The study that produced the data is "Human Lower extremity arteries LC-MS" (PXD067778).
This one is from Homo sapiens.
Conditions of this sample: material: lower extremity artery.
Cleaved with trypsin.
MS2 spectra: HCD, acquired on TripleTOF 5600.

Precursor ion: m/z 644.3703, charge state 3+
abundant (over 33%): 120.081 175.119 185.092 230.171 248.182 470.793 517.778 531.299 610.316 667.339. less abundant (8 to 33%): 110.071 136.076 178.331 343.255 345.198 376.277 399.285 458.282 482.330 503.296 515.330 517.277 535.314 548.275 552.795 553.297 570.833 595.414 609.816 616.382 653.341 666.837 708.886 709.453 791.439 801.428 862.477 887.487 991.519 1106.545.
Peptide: [TMT6plex]-LRLNVDEAFEQLVR
Certainty: very high, 99%
Alternative assignments: none in contention
Mods: a TMT 6/10/11-plex tag on the N-terminus; Calculated monoisotopic mass: 1930.0839 Da; Intensity explained: 43%; Backbone bonds with an ion: 7 of 13; Protein: Ras-related protein R-Ras (RRAS, P10301); Protein positions: 175-188; Observed mass: 1930.089 Da; Residues whose order the peaks leave open: R2-V5, F9-E10, Q11-V13
Ions assigned: tag ion (230.171) | imm(F) (120.081) | y(1) (175.119) | b(6)++ (470.793) | b(8)++ (570.833) | b(7)++ (535.314) | b(10)++ (708.886) | y(8) (991.519) | b(2)-NH3 (482.330) | y(7) (862.477) | b(4)-NH3 (709.453) | y(4) (515.330) | b(3)-NH3 (595.414) | y(6) (791.439) | b(1) (343.255) | y(9) (1106.545)